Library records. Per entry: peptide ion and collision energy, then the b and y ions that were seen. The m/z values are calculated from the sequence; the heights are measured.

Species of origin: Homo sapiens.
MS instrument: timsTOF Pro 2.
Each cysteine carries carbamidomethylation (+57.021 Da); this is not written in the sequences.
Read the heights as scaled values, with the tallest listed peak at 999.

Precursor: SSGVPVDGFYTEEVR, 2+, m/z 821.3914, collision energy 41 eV
232.09 487 b3
274.19 350 y2
331.16 999 b4
403.23 285 y3
428.21 221 b5
527.28 162 b6
532.27 321 y4
633.32 266 y5
642.31 500 b7
796.38 694 y6
943.45 217 y7
1000.47 149 y8
1115.50 402 y9
1214.57 331 y10
1311.62 441 y11
1467.71 389 y13

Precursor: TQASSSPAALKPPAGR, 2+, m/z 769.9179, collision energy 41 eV
301.15 514 b3
388.18 405 b4
400.23 777 y4
497.28 999 y5
730.34 811 b8
738.46 148 y7
801.37 674 b9
809.50 605 y8
880.54 348 y9
977.59 371 y10
1042.55 434 b11
1064.62 542 y11
1139.61 354 b12
1238.69 223 y13

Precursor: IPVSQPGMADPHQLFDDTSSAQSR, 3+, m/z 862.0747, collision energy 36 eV
397.24 250 b4
525.30 466 b5
548.28 245 y5
615.80 373 b12++
635.31 384 y6
679.38 210 b7
679.83 61 b13++
746.34 390 y13++
794.87 999 y14++
852.38 55 y15++
924.93 428 b17++
966.41 312 y9
996.48 434 b10
1030.46 320 y19++
1113.48 90 y10
1138.01 181 y21++
1187.54 277 y22++
1226.56 52 y11
1354.62 166 y12

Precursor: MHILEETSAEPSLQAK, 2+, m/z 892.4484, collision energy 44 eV
382.19 563 b3
495.27 999 b4
643.38 668 y6
753.36 709 b6
772.42 593 y7
854.41 819 b7
930.49 349 y9
1031.54 482 y10
1160.58 401 y11
1402.71 488 y13

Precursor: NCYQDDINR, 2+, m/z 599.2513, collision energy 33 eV
289.16 999 y2
632.30 408 y5
760.36 939 y6
923.42 348 y7
1023.38 362 b8

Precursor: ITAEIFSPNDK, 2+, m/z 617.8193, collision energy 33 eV
286.18 999 b3
376.18 479 y3
473.24 843 y4
560.27 937 y5
707.34 958 y6
820.42 770 y7
949.46 375 y8
973.50 947 b9
1020.50 677 y9
1121.55 572 y10

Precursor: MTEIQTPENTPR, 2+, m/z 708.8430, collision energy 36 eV
362.14 730 b3
475.22 659 b4
487.26 298 y4
603.28 907 b5
704.33 553 b6
713.36 999 y6
814.41 369 y7
942.46 595 y8
1285.64 602 y11

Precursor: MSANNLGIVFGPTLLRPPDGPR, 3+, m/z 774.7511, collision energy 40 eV
518.20 273 b5
638.33 568 y6
638.36 678 y12++
688.31 389 b7
711.90 999 y13++
761.43 479 y14++
794.43 447 y7
801.39 421 b8
817.97 463 y15++
846.48 678 y16++
903.03 841 y17++
1017.07 725 y19++
1096.10 620 y21++